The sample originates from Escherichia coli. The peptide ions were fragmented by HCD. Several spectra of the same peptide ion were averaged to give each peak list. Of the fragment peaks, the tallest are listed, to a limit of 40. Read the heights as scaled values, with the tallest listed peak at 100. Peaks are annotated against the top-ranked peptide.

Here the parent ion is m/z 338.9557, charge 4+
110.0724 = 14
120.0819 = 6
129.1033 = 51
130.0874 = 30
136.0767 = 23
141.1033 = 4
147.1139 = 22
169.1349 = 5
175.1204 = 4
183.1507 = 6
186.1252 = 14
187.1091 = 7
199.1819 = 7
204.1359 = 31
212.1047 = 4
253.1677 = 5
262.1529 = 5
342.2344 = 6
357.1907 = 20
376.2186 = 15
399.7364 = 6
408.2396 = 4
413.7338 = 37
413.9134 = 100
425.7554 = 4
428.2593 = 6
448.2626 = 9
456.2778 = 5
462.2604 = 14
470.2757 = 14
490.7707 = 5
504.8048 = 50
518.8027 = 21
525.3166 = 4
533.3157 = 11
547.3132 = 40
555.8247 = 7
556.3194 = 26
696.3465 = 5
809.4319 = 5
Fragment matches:
ion	m/z
y11 3+	413.91
y1-H2O	129.10
b7 2+	413.73
y2	204.14
y1-NH3	130.09
y1	147.11
b9 2+	518.80
y10 3+	376.22
b8 2+	470.28
y2-H2O	186.13
y2-NH3	187.11
a2	199.18
y8 2+	428.26
y6 2+	342.23
b7-NH3	809.43
Likeliest peptide: LLRDGDRLPIGK [99%]
Intensity explained: 56%
Bonds covered: 9 of 11